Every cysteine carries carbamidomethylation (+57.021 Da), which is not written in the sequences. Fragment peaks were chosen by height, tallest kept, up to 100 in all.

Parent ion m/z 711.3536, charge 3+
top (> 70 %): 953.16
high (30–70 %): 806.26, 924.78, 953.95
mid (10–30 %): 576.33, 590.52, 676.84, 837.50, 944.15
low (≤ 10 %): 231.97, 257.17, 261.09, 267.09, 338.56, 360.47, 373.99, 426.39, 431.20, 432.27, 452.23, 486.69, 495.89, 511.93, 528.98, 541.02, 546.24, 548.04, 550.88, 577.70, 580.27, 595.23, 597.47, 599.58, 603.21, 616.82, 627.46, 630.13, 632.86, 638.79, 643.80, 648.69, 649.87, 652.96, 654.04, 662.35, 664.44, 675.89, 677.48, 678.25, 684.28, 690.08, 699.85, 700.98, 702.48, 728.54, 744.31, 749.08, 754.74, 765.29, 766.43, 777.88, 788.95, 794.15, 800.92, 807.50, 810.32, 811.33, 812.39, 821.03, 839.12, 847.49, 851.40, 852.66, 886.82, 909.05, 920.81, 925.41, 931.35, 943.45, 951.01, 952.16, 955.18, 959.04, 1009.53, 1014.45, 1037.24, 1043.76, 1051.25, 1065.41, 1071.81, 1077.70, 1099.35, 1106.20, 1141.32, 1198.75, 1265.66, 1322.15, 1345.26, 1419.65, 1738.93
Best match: VQGPEDALQKLFEMDAQGR, probability 99%
Mods: none; Chemical formula: C91H146N26O31S; Calculated monoisotopic mass: 2131.0368 Da; Precursor error: +1.0 ppm; Precursor neutral mass: 2131.039 Da
Interpreted peaks:
231.97 y_2
431.20 y_4
546.24 y_5
677.48 y_6
806.26 y_7
924.78 y_16++
616.82 y_16+++
810.32 b_8
590.52 b_11++
851.40 b_15++
886.82 b_16++
951.01 b_17++
944.15 y_17-H2O++
953.16 y_17++ or y_8
432.27 y_4 isotope

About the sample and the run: Species: Homo sapiens. The sample: material: cultured cells; health: colorectal cancer; mixed cell lines: SW480 (non-metastatic) and SW620 (metastatic). Proteins were proteolysed with trypsin. Acquisition instrument: LTQ Orbitrap Velos. Expect fragment mass errors of up to 0.5 m/z.